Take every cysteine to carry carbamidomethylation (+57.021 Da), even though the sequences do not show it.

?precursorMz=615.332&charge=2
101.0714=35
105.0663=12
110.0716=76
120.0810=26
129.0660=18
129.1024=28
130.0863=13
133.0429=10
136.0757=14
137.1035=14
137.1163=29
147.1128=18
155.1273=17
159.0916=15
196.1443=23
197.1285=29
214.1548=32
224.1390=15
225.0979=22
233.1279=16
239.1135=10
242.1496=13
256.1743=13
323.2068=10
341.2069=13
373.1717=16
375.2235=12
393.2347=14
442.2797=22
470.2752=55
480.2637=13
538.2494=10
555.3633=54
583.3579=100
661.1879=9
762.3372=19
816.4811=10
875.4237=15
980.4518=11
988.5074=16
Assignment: QIILSHFEDK
Probability correct: 99%
PTMs: none | Calculated mass: 1228.6452 Da | Share of listed intensity explained: 37% | Backbone bonds with an ion: 5 of 9 | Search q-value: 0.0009 | Protein: Bifunctional 3'-5' exonuclease/ATP-dependent helicase WRN (WRN, Q14191) | Protein positions: 911-920 | Species: Homo sapiens | Neutral mass: 1228.649 Da | Residues the ladder does not order: Q1-I2, S5-H6, F7-D9
Explained peaks:
101.0714 a1
110.0716 immonium H
120.0810 immonium F
129.1024 y1-H2O
130.0863 y1-NH3
147.1128 y1
214.1548 a2
224.1390 b2-H2O
242.1496 b2
373.1717 y3-H2O
538.2494 y4
762.3372 y6
875.4237 y7
988.5074 y8

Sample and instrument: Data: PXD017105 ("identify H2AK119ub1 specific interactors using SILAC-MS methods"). The sample was taken from Homo sapiens. SILAC-labelled 293T nuclear extract; pull-down with biotinylated H2A or H2AK119ub1 mononucleosomes on streptavidin beads; light and heavy eluates combined, in-gel digested; nano-LC-MS/MS on Easy nLC 1000 with Q Exactive. The sample: strain: HEK293T; material: nuclear extract pull-down; extract: mononucleosome pull-down, in-gel digest; bait: H2AK119ub1 mononucleosome and unmodified H2A mononucleosome mixed. Protein digestion was performed with trypsin. The measurements used Q Exactive as the mass spectrometer and HCD for fragmentation.